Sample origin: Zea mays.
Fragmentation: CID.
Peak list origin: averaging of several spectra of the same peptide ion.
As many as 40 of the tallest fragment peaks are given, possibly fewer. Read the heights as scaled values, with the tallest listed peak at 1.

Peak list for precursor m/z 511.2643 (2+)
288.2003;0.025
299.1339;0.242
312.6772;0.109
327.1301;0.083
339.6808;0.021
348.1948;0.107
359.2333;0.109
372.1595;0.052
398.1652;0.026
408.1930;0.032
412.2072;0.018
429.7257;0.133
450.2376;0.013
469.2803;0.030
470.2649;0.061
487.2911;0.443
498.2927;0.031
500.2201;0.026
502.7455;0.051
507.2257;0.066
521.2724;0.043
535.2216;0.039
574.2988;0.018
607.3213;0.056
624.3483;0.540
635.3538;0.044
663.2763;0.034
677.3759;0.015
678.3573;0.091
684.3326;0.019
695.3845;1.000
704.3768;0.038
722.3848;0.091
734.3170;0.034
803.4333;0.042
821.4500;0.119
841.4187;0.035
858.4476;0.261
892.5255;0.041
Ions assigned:
288.2003 y2
299.1339 a2
312.6772 y5++
327.1301 b2
339.6808 y6-NH3++
348.1948 y6++
359.2333 y3
372.1595 int. YAH
398.1652 b3
408.1930 int. AHQA
429.7257 y7++
450.2376 int. HQAL
469.2803 y4-H2O
470.2649 y4-NH3
487.2911 y4
500.2201 int. YAHQ
502.7455 precursor-NH3++
507.2257 a4
535.2216 b4
607.3213 y5-NH3
624.3483 y5
663.2763 b5
678.3573 y6-NH3
695.3845 y6
734.3170 b6
841.4187 y7-NH3
858.4476 y7
Proposed sequence: YYAHQALR
Chance of being right: 99%
PTMs: none
Chemical formula: C47H68N14O12
Intensity explained: 88%